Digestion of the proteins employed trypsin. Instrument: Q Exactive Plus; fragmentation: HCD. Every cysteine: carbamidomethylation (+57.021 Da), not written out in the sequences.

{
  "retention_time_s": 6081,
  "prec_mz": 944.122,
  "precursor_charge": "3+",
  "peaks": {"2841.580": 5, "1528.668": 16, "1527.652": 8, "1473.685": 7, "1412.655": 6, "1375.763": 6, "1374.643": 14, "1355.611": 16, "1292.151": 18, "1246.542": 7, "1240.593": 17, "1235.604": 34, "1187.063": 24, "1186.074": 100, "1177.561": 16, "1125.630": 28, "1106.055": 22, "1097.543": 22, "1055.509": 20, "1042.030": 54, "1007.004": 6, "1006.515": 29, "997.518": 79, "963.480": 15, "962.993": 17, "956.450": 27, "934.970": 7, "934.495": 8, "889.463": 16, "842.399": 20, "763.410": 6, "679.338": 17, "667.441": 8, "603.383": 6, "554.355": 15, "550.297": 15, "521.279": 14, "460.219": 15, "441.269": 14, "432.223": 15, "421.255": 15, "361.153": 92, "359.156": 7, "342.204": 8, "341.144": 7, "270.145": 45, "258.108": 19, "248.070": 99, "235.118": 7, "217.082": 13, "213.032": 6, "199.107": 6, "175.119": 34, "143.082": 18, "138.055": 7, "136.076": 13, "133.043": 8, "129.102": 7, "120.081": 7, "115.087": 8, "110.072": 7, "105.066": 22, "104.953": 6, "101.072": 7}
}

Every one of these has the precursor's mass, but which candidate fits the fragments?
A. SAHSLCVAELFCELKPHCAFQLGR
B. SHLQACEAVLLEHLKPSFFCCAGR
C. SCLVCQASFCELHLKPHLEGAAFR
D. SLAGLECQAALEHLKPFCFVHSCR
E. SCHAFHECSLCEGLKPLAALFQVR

C fits best.

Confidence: 0.99
Ions assigned:
y1	175.119
y5	521.279
y7	763.410
y9	997.518
y10	1125.630
y12	1375.763
y15++	889.463
y16++	962.993
y17++	1006.515
y18++	1042.030
y19++	1106.055
y20++	1186.074
y21++	1235.604
y22++	1292.151
b2	248.070
b3	361.153
b4	460.219
y19-NH3++	1097.543
y20-NH3++	1177.561
int AA-CO	115.087
int AA	143.082
int PH	235.118
int EGA	258.108
imm Q	101.072
imm H	110.072
imm F	120.081
imm C(cam)	133.043